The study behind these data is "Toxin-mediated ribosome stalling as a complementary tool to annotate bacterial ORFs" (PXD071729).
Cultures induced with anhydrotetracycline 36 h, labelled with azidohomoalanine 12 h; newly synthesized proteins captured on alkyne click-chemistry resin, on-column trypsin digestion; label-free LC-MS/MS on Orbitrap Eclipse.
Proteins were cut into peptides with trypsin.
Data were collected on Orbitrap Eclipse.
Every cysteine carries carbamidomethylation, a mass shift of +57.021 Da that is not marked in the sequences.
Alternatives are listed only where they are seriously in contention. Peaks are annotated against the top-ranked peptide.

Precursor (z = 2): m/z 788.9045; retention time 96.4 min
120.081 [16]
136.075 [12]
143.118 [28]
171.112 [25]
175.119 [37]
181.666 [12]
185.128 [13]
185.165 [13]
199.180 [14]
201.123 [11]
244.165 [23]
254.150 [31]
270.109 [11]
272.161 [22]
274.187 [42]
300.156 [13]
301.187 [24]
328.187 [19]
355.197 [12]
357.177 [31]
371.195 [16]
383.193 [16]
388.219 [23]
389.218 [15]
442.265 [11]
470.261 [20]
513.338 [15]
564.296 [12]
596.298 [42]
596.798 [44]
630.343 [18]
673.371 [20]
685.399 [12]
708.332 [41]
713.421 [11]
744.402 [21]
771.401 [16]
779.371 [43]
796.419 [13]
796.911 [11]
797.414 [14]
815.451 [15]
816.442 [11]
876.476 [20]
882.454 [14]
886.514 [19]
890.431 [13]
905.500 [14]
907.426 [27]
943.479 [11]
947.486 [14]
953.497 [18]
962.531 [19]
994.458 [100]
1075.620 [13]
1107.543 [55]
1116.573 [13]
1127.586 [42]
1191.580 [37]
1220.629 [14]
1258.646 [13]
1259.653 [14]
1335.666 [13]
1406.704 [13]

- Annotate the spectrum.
  175.119 → y_1
274.187 → y_2
389.218 → y_3
708.332 → y_6
779.371 → y_7
907.426 → y_8
994.458 → y_9
1107.543 → y_10
1220.629 → y_11
1335.666 → y_12
1406.704 → y_13
171.112 → b_2
357.177 → b_4
470.261 → b_5
143.118 → a_2
442.265 → a_5
300.156 → ADL internal
120.081 → Imm-F

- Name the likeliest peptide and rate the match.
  {"AVADLLSQAGFDDVR": "99%"}

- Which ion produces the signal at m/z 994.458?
  That peak, m/z 994.458, is y_9: the last 9 residues (SQAGFDDVR), charge 1+.

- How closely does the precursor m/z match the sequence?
  Error +3.3 ppm vs. calculated m/z 788.9019.

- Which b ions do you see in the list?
  b2, b4 and b5.